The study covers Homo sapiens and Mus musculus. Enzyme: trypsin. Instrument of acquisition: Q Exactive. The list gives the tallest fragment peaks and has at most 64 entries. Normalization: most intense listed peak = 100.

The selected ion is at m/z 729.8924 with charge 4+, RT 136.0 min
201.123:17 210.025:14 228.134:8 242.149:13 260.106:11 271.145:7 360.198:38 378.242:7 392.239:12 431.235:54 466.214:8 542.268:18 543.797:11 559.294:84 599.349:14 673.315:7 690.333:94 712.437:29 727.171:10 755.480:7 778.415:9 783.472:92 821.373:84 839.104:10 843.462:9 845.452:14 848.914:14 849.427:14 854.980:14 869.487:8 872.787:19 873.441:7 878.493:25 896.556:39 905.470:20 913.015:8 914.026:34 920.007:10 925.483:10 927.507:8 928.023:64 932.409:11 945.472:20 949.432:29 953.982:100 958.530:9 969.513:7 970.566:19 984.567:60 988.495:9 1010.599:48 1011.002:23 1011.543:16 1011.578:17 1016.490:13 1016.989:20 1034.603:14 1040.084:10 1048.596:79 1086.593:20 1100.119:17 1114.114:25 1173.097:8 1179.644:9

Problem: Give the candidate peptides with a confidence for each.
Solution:
1) TIRDIIALNPLYRESVLQMMQAGQR - 99%

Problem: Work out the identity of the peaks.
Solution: 228.134 int LN, 242.149 int LQ, 260.106 int QM, 360.198 y3, 392.239 b7++, 431.235 y4, 542.268 y5-NH3, 559.294 y5, 599.349 b5, 690.333 y6, 712.437 b6, 755.480 a7, 783.472 b7, 821.373 y7, 848.914 y14++, 869.487 b15-H2O++, 878.493 b15++, 896.556 b8, 928.023 b16++, 932.409 y8-NH3, 945.472 y16-NH3++, 949.432 y8, 953.982 y16++, 984.567 b17++, 1010.599 b9, 1011.002 y17++, 1040.084 b18-NH3++, 1048.596 b18++, 1114.114 b19++, 1179.644 b20++

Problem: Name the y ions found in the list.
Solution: y3, y4, y5, y6, y7, y8, y14, y16 and y17.